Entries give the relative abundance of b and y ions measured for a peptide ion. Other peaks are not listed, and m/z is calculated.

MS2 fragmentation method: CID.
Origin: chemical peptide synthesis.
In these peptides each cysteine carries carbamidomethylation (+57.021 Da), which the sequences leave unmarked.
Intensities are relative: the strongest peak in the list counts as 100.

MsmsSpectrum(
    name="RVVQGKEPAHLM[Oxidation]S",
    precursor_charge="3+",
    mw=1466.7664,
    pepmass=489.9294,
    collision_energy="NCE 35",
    mz_values=[242.156, 253.085, 256.177, 270.666, 334.714, 336.163, 355.245, 366.169, 399.235, 400.684, 447.761, 464.731, 483.304, 503.228, 540.325, 551.809, 557.271, 574.265, 608.352, 656.340, 668.420, 671.318, 681.869, 797.463, 800.361],
    intensity_values=[2, 14, 4, 4, 6, 8, 18, 14, 58, 6, 8, 78, 18, 10, 32, 80, 22, 6, 62, 4, 36, 100, 100, 10, 12],
    annotation=["b4 2+", "y2", "b2", "b5 2+", "b6 2+", "y6 2+", "b3", "y3", "b7 2+", "y7 2+", "b8 2+", "y8 2+", "b4", "y4", "b5", "b10 2+", "y10 2+", "y5", "b11 2+", "y12 2+", "b6", "y6", "b12 2+", "b7", "y7"]
)

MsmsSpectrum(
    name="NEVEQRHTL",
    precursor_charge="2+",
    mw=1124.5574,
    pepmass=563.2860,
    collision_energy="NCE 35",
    mz_values=[233.150, 244.093, 327.688, 343.161, 370.208, 392.209, 441.743, 447.215, 472.204, 497.739, 506.265, 526.310, 600.262, 654.368, 756.363, 783.411, 882.479, 893.422],
    intensity_values=[8, 17, 1, 18, 4, 2, 38, 28, 8, 100, 39, 10, 1, 23, 9, 36, 24, 17],
    annotation=["y2", "b2", "y5 2+", "b3", "y3", "y6 2+", "y7 2+", "b7 2+", "b4", "b8 2+", "y8 2+", "y4", "b5", "y5", "b6", "y6", "y7", "b7"]
)

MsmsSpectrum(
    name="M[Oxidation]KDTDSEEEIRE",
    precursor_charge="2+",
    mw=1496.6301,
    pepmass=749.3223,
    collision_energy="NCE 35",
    mz_values=[276.138, 304.162, 391.165, 417.246, 492.212, 546.288, 607.239, 675.331, 694.271, 804.373, 823.314, 891.405, 952.356, 1006.432, 1081.399, 1107.480, 1194.483, 1222.507, 1350.584],
    intensity_values=[14, 14, 14, 35, 8, 24, 43, 59, 5, 16, 8, 100, 8, 32, 22, 62, 11, 89, 3],
    annotation=["b2", "y2", "b3", "y3", "b4", "y4", "b5", "y5", "b6", "y6", "b7", "y7", "b8", "y8", "b9", "y9", "b10", "y10", "b11"]
)